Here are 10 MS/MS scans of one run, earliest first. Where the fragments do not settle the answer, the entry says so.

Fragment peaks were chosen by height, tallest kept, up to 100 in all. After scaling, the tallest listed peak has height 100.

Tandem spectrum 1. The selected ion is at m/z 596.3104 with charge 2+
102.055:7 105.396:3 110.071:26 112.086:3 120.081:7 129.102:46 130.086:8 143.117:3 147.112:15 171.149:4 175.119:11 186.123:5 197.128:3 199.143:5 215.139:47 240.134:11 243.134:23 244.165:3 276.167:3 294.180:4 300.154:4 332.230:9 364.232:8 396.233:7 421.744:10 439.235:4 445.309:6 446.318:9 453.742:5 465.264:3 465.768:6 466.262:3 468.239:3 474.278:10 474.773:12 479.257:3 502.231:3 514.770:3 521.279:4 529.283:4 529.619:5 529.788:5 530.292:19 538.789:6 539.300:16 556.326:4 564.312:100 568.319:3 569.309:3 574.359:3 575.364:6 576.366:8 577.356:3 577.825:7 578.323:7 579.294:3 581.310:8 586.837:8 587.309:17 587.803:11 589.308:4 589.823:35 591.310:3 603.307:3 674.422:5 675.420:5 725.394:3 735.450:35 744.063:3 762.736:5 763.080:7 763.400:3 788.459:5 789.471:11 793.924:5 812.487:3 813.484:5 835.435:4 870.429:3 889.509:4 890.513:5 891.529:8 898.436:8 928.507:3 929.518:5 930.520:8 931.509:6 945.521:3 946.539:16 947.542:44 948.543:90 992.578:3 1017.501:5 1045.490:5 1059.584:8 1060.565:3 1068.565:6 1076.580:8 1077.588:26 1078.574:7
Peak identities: none made
Proposed peptides: no confident match

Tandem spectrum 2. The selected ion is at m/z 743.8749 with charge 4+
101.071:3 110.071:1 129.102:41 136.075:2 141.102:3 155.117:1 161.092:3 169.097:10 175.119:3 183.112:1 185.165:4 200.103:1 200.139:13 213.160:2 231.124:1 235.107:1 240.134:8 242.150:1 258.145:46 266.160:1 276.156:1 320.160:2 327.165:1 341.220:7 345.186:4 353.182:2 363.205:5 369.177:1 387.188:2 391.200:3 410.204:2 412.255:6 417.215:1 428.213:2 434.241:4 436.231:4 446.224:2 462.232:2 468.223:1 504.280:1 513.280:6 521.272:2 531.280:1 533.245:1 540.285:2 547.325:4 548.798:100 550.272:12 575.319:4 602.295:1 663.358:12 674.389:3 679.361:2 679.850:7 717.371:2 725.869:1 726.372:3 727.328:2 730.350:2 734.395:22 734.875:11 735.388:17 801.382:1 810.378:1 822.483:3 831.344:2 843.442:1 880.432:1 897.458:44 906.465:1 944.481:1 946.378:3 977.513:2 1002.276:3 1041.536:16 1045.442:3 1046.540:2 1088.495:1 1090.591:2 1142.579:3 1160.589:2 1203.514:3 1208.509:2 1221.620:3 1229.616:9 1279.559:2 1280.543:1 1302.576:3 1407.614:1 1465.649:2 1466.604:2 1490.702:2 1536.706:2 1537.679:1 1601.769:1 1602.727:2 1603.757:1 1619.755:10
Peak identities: none made
Proposed peptides: not identified

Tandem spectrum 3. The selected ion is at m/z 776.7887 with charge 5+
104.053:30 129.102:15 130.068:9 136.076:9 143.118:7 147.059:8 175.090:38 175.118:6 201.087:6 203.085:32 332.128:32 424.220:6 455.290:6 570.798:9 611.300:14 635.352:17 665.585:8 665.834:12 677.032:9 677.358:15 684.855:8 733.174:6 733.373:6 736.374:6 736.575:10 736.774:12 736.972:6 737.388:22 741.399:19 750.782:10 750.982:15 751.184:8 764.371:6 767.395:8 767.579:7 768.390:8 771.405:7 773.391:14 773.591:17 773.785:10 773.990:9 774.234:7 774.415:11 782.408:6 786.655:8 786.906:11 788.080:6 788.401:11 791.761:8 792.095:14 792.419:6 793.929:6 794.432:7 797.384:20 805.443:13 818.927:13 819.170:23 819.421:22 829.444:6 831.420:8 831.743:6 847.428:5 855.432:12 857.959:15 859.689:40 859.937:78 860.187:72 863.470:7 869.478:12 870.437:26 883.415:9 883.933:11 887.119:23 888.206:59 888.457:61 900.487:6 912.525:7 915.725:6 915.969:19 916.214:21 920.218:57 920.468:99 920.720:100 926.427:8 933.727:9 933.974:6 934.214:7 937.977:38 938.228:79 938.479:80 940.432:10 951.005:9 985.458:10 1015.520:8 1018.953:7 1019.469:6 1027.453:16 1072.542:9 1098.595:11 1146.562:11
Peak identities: none made
Proposed peptides: unassigned

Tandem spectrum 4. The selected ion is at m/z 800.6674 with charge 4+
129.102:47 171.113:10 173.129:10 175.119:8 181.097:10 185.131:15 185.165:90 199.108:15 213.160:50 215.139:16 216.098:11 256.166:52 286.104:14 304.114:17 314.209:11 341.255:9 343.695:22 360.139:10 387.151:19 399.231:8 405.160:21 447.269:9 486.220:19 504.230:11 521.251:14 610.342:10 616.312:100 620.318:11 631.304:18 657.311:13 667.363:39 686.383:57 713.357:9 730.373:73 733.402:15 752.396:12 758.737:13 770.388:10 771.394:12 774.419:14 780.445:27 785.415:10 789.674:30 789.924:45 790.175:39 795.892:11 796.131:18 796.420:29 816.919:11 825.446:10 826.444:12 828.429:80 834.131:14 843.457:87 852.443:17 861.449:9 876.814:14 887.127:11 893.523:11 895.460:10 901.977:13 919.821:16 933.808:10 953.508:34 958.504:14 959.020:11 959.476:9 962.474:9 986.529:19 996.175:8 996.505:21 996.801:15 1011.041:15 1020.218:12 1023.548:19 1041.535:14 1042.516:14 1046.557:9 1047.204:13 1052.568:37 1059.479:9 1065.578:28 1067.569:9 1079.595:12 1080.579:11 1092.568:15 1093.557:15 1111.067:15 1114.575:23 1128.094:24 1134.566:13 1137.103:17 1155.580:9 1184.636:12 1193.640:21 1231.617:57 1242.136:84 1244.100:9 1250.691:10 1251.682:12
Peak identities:
m/z 175.119: y_1
m/z 610.342: y_5
m/z 667.363: y_6
m/z 780.445: y_7
m/z 893.523: y_8
m/z 447.269: y_8++
m/z 1065.578: y_10
m/z 1251.682: y_12
m/z 895.460: y_25+++
m/z 933.808: y_26+++
m/z 213.160: b_2
m/z 314.209: b_3
m/z 185.165: a_2
Proposed peptides:
  VLTSDTVPM[+15.9949]AYGPK[+42.0106]VDCISVGDLLGHAVQR - 90%

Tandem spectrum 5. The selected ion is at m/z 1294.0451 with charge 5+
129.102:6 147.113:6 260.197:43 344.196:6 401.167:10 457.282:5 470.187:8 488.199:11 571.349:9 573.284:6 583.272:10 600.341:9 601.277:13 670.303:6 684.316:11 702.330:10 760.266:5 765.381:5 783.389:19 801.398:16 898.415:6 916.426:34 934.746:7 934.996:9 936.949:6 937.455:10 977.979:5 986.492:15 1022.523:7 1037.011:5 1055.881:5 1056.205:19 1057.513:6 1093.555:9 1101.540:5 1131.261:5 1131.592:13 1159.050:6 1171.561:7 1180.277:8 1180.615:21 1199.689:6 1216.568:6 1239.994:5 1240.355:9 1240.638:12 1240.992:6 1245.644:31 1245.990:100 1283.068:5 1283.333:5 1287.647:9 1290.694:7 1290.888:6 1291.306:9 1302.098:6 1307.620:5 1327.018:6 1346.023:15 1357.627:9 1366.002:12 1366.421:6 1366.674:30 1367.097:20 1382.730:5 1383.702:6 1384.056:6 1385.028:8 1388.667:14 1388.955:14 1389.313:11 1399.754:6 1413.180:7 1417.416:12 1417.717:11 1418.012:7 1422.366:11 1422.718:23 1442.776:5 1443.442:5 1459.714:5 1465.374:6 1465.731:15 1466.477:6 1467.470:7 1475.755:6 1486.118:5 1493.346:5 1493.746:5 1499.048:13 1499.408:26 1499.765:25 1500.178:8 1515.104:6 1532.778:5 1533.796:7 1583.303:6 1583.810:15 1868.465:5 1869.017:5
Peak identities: none made
Proposed peptides: unknown

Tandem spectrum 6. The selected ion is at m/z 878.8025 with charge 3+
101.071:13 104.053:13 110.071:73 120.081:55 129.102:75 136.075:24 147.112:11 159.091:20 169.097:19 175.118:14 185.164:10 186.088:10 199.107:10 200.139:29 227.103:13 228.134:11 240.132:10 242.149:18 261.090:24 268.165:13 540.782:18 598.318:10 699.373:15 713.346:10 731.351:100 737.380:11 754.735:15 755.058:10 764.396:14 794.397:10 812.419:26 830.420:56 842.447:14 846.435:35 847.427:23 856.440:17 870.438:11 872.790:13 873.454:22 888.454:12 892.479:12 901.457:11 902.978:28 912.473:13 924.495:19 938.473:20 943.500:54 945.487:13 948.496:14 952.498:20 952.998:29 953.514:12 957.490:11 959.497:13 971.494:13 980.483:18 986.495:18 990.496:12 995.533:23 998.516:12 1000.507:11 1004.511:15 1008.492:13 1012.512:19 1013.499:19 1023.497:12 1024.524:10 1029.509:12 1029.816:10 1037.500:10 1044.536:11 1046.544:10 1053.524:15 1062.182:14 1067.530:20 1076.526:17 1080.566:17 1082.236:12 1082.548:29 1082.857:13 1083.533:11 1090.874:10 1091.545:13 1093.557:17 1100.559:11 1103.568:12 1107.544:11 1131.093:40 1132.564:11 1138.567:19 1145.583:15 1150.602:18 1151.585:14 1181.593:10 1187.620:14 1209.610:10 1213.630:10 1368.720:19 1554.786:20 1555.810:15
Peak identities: none made
Proposed peptides: unknown

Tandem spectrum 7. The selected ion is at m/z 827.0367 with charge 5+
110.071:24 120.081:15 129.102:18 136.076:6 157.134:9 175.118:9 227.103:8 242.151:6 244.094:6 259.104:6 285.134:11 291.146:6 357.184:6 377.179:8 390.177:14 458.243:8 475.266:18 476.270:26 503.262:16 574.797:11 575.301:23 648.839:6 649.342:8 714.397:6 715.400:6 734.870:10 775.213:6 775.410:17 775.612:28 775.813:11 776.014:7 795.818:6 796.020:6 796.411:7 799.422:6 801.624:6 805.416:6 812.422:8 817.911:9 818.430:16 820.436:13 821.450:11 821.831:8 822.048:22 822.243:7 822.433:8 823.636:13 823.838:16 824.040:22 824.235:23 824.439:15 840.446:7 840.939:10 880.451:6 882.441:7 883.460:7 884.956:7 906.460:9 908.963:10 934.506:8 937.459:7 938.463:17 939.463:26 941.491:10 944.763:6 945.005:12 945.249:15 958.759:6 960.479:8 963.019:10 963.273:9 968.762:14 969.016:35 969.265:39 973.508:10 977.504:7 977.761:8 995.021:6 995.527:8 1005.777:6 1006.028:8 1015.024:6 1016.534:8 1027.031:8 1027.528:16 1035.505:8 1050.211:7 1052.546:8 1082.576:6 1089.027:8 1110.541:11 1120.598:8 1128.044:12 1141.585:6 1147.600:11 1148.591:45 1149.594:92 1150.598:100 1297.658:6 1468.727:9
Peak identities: none made
Proposed peptides: no confident match

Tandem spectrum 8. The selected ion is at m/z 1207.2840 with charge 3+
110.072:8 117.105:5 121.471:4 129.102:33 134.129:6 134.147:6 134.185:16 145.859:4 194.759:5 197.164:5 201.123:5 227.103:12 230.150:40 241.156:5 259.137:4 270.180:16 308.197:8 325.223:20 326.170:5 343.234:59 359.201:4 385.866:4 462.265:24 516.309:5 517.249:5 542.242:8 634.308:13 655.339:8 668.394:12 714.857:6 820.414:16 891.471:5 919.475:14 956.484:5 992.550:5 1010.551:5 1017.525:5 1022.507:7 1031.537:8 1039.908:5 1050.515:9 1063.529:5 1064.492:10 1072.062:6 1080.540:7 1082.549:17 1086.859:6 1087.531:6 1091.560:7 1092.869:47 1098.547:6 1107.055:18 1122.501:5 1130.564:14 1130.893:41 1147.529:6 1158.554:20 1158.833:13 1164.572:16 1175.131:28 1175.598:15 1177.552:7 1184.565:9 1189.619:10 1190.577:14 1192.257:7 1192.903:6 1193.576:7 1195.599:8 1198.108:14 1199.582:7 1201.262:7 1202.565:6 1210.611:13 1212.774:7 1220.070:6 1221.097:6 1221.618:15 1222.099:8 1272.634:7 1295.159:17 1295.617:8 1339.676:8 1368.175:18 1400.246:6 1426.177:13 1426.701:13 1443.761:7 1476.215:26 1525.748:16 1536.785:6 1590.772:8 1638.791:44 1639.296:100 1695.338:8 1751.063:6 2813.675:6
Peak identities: none made
Proposed peptides: unassigned
Several fragments fit a peptide of similar m/z: TKLPEVTDFFIDLGMSKEEVEKYVSVGDSVTR (3+), giving b_2 230.150, b_3 343.234, y_4 462.265, b_6 668.394, y_8 820.414, b_9 1031.537, y_10 1082.549

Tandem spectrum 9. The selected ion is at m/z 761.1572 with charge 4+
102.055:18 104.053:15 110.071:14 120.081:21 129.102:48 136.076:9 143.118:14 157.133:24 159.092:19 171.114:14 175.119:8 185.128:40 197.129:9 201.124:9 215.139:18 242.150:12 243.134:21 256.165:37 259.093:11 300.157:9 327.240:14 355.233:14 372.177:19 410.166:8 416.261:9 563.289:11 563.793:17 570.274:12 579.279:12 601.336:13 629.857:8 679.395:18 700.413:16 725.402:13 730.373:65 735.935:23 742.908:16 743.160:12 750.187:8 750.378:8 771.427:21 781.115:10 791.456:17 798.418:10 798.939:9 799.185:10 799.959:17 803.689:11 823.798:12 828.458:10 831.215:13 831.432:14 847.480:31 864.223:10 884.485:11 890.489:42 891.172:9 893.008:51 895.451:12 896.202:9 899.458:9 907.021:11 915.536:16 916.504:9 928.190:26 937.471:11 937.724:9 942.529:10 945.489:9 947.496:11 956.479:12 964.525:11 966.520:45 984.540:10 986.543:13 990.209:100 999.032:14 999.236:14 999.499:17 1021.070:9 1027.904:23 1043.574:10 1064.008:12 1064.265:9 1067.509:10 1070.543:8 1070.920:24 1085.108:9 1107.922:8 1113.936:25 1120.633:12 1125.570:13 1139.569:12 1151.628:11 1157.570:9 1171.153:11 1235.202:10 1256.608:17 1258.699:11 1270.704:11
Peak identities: none made
Proposed peptides: no confident match

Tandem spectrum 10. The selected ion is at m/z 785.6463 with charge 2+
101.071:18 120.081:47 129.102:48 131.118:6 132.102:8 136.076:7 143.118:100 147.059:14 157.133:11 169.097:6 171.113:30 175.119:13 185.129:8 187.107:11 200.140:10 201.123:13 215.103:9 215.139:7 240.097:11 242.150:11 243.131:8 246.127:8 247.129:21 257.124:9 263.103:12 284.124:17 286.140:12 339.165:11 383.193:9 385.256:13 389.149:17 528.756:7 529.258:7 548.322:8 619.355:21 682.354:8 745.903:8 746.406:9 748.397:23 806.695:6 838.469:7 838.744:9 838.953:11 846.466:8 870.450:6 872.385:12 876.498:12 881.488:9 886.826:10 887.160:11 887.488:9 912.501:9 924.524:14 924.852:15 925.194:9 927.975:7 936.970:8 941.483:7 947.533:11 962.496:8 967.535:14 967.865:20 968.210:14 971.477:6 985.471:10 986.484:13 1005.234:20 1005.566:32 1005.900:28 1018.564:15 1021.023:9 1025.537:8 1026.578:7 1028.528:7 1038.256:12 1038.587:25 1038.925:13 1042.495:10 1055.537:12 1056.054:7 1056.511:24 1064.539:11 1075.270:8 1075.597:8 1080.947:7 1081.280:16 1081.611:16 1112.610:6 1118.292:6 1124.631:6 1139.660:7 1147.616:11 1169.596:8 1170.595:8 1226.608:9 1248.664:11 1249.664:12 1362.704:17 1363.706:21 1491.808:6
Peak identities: none made
Proposed peptides: no reliable match

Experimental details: Organism: Akkermansia muciniphila ATCC BAA-835. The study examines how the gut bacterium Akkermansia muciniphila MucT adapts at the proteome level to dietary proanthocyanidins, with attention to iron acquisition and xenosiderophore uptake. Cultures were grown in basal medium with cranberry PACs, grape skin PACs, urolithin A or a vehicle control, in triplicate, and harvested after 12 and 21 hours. Conditions of this sample: strain: MucT (ATCC BAA-835); material: cells; medium: basal medium; treatment: vehicle control; time: 12 h. The proteins were cleaved with trypsin. Measured on Orbitrap Exploris 480 (HCD).